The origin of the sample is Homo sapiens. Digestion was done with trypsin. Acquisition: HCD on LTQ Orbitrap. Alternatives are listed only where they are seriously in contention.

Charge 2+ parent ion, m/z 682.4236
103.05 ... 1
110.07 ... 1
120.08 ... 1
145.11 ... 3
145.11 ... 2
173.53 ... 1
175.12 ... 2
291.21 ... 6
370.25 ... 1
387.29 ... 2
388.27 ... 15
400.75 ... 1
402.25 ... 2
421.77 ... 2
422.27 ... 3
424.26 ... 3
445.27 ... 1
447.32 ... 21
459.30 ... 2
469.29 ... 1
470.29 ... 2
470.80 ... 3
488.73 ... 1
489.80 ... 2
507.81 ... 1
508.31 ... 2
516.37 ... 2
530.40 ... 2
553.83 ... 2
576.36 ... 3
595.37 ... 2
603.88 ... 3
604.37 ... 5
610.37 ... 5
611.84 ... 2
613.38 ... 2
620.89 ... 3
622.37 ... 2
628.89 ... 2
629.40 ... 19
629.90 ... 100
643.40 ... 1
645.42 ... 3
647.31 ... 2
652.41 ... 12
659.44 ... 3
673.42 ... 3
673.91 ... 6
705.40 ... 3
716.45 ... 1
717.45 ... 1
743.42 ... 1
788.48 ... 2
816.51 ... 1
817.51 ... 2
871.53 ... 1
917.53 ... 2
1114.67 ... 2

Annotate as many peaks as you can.
175.12  y1
447.32  y2
576.36  y3
705.40  y4
553.83  y6++
530.40  b2
659.44  b3
788.48  b4
917.53  b5
595.37  b6++
673.42  precursor-H2O++
673.91  precursor-NH3++

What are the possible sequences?
(itraq4)-IK(itraq4)EEEK(itraq4)R
How sure: good
Not ruled out: none